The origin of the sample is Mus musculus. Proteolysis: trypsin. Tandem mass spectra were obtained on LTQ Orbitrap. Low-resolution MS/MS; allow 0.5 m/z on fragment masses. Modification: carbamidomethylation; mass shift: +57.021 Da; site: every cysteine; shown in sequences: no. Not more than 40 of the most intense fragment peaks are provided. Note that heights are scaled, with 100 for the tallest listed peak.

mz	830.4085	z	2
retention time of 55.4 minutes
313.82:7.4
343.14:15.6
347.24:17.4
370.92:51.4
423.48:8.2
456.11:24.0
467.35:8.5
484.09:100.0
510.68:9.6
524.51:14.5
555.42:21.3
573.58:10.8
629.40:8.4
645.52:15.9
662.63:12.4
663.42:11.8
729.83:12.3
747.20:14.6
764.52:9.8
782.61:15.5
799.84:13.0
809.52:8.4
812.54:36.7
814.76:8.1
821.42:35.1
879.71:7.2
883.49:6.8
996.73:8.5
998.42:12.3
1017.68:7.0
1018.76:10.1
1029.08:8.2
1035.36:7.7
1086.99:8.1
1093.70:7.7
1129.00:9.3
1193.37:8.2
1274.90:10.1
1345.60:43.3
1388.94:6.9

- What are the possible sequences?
  NSIAYLDEETGSLNK[Label:13C(6)]
ID confidence: 99%

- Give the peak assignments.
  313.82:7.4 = none
343.14:15.6 = none
347.24:17.4 = none
370.92:51.4 = none
423.48:8.2 = none
456.11:24.0 = none
467.35:8.5 = y4
484.09:100.0 = none
510.68:9.6 = none
524.51:14.5 = y5
555.42:21.3 = none
573.58:10.8 = none
629.40:8.4 = none
645.52:15.9 = b6-NH3
662.63:12.4 = b6
663.42:11.8 = none
729.83:12.3 = none
747.20:14.6 = none
764.52:9.8 = none
782.61:15.5 = none
799.84:13.0 = none
809.52:8.4 = none
812.54:36.7 = none
814.76:8.1 = none
821.42:35.1 = precursor-H2O 2+
879.71:7.2 = none
883.49:6.8 = y8
996.73:8.5 = none
998.42:12.3 = y9
1017.68:7.0 = b9-H2O
1018.76:10.1 = none
1029.08:8.2 = none
1035.36:7.7 = b9
1086.99:8.1 = none
1093.70:7.7 = y10-H2O
1129.00:9.3 = none
1193.37:8.2 = none
1274.90:10.1 = y11
1345.60:43.3 = y12
1388.94:6.9 = none

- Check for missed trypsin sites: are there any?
  No missed sites.

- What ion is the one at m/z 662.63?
  m/z 662.63 corresponds to b6, i.e. the first 6 residues (NSIAYL), charge 1+.